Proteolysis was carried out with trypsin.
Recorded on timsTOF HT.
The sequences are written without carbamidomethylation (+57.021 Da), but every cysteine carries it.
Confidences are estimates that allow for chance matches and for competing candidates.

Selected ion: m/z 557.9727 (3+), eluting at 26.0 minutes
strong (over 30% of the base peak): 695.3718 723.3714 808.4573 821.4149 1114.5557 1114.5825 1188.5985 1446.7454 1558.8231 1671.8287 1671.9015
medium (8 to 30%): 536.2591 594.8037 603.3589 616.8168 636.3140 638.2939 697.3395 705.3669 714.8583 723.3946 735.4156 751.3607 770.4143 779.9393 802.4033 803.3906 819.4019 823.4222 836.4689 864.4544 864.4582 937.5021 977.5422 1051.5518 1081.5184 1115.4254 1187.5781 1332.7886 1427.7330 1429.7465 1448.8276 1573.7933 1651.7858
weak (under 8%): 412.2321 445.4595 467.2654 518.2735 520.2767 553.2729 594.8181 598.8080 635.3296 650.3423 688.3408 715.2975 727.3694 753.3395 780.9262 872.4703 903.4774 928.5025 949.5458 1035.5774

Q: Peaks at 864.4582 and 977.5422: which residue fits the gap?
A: The separation is 113.0840, consistent with leucine or isoleucine (L/I) at residue mass 113.0841.

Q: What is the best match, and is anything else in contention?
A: LIEKHNEIGQSYLK
Conf.: confident
Other contenders: none

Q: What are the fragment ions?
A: 695.3718 (y6), 808.4573 (y7), 937.5021 (y8), 1051.5518 (y9), 1188.5985 (y10), 594.8037 (y10++), 723.3714 (y12++), 1558.8231 (y13), 520.2767 (y13+++), 735.4156 (b6), 864.4582 (b7), 977.5422 (b8), 650.3423 (y11-NH3++), 1427.7330 (y12-H2O), 714.8583 (y12-NH3++), 603.3589 (b5-H2O), 616.8168 (b11-NH3++), 836.4689 (a7), 949.5458 (a8), 1671.9015 (p)